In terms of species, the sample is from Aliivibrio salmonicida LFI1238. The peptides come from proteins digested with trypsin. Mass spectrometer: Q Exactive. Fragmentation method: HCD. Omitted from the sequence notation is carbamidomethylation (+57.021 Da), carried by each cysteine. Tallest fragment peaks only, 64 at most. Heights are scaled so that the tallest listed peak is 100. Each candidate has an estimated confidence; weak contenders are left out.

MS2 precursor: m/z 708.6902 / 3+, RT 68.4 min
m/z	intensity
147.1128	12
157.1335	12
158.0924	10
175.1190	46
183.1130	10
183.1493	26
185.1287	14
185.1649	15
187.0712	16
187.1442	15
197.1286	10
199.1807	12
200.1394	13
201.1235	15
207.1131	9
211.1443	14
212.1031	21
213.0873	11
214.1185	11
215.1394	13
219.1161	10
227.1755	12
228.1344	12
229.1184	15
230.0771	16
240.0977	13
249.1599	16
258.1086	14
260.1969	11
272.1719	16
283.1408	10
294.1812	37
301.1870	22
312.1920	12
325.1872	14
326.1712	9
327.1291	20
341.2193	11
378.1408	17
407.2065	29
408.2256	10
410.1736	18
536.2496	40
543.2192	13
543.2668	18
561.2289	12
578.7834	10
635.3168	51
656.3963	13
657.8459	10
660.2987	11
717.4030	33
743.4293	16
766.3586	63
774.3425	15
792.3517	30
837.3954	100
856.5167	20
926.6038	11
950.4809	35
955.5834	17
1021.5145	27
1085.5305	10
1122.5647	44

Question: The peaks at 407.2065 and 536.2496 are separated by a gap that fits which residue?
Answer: Between the peaks lies a gap of 129.0431, matching glutamate (E), for which the residue mass is 129.0426.

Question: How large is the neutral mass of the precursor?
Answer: 2123.049 Da, i.e. (m/z − 1.00728) × 3.

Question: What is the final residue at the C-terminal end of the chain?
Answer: Arginine, R.

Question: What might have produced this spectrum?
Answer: EGASSFVNPLTALAMVETMR
Reliability: high, 99%
Other candidates: none

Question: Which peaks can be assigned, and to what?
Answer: 157.1335 = int(AL-28); 158.0924 = y1-17; 175.1190 = y1; 183.1493 = int(PL-28); 185.1287 = int(AL); 187.0712 = b2; 187.1442 = int(LT-28); 197.1286 = int(LT-18); 201.1235 = int(VE-28); 211.1443 = int(PL); 212.1031 = int(NP); 214.1185 = int(VN); 215.1394 = int(LT); 229.1184 = int(VE); 240.0977 = b3-18; 258.1086 = b3; 294.1812 = int(PLT-18); 312.1920 = int(PLT); 325.1872 = int(NPL); 327.1291 = b4-18; 407.2065 = y3; 536.2496 = y4; 561.2289 = b6-18; 635.3168 = y5; 657.8459 = y12-18^2; 660.2987 = b7-18; 766.3586 = y6; 774.3425 = b8-18; 792.3517 = b8; 837.3954 = y7; 950.4809 = y8; 1021.5145 = y9; 1085.5305 = b11-18; 1122.5647 = y10

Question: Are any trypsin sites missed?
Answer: Zero.

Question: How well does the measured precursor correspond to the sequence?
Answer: The error is +4.5 ppm, given a calculated m/z of 708.6870.